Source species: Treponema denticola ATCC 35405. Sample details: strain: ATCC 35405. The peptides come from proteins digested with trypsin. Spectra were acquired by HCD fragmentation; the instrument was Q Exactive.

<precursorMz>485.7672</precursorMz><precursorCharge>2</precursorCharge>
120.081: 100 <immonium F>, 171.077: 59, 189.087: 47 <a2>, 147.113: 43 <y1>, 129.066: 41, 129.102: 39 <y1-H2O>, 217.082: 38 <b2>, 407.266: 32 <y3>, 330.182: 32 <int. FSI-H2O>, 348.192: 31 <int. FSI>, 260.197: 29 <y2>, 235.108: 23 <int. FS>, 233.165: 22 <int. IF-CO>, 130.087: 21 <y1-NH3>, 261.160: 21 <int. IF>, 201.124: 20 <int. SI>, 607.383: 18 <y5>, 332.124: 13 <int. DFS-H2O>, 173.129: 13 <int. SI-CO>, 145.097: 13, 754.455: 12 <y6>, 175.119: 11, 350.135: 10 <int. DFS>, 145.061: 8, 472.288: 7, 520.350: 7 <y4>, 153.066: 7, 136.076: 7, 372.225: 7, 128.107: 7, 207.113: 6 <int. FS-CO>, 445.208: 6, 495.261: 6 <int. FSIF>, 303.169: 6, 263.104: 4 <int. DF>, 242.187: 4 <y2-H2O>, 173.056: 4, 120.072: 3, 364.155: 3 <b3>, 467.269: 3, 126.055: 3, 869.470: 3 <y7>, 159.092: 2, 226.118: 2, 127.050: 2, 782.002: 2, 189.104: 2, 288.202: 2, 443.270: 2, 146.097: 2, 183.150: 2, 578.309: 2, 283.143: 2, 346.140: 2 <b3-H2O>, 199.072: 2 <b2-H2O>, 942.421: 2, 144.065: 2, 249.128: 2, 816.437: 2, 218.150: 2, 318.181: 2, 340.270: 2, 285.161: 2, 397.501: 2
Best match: TDFSIFLK
P(correct): 0.99
Modified residues: none
Chemical formula: C47H71N9O13
Calculated monoisotopic mass: 969.5171 Da
Share of listed intensity explained: 72%
Bonds covered: 7 of 7
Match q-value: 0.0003
Protein: Methyl-accepting chemotaxis protein, putative (TDE_1284, Q73N71)
Protein positions: 238-245
Neutral mass: 969.520 Da